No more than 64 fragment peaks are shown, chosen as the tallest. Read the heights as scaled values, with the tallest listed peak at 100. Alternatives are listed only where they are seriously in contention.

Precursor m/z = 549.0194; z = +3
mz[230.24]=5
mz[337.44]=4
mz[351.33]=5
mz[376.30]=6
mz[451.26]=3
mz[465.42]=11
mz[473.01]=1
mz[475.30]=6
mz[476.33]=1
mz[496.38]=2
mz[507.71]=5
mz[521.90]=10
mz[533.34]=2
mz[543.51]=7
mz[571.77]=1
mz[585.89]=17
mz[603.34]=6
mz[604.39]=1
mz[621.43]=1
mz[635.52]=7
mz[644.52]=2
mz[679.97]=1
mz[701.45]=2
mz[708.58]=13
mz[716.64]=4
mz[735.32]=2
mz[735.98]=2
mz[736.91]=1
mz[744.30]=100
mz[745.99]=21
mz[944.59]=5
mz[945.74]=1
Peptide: [+229.1629]-GGK[+229.1629]PMIQVK[+229.1629] [very strong, 99%]
Formula: C66[13C]12H136N15[15N]3O17S
Mass error: -0.1 ppm
Explained intensity: 32%
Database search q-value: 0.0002
Residues whose order the peaks leave open: G1-K3, P4-M5
Labelled peaks:
b3^2+	351.33
y1	376.30
b5^2+	465.42
y2	475.30
y2 13C	476.33
b6^2+	521.90
b7^2+	585.89
y3	603.34
y3 13C	604.39
b8^2+	635.52
b3	701.45
y4	716.64
y6	944.59
y6 13C	945.74

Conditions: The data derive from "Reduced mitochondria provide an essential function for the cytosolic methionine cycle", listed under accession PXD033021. This sample is of Paratrimastix pyriformis origin. Sample conditions: material: cells; tmt channels: differential centrifugation subcellular fractions (LOPIT). Proteins were digested with trypsin. Spectra were acquired by CID fragmentation; the instrument was Orbitrap Fusion. Expect fragment mass errors of up to 0.5 m/z.